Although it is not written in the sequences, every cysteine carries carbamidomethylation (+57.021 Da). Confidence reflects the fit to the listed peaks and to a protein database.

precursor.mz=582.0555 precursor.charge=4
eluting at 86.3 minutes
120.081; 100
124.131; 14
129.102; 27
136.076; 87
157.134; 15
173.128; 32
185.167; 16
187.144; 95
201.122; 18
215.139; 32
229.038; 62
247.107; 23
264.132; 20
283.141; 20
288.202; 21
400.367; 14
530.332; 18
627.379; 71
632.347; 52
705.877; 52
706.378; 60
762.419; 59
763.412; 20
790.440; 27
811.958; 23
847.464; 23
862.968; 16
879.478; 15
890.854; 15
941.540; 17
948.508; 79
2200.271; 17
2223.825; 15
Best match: QYYFTVLFGHEGQKPLELR (confidence 90%)
Modified residues: none
Formula: C110H161N27O29
Precursor error: -1.1 ppm
Backbone bonds with an ion: 7 of 18
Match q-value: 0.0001
Protein match: Ras-specific guanine nucleotide-releasing factor 2 (RASGRF2, O14827)
Position in protein: 96-114
Species: Homo sapiens
Observed mass: 2324.193 Da
Residues whose order the peaks leave open: Q1-T5, G9-K14, L16-E17, L18-R19
Ion assignments:
120.081; 100 <imm. F>
124.131; 14 <?>
129.102; 27 <?>
136.076; 87 <imm. Y>
157.134; 15 <?>
173.128; 32 <TV-CO internal>
185.167; 16 <?>
187.144; 95 <?>
201.122; 18 <TV internal>
215.139; 32 <?>
229.038; 62 <?>
247.107; 23 <?>
264.132; 20 <a2>
283.141; 20 <?>
288.202; 21 <y2>
400.367; 14 <?>
530.332; 18 <y4>
627.379; 71 <y5>
632.347; 52 <y11^2>
705.877; 52 <y12^2>
706.378; 60 <y12^2 13C>
762.419; 59 <y13^2>
763.412; 20 <?>
790.440; 27 <?>
811.958; 23 <y14^2>
847.464; 23 <?>
862.968; 16 <?>
879.478; 15 <?>
890.854; 15 <?>
941.540; 17 <?>
948.508; 79 <?>
2200.271; 17 <?>
2223.825; 15 <?>

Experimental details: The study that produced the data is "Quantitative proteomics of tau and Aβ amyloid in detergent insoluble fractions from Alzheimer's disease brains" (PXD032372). The biological source of the sample is Homo sapiens. The sample: material: frontal cortex; clinical group: Alzheimer's disease. Digest: trypsin. Tandem mass spectra were obtained on Orbitrap Eclipse by means of HCD fragmentation.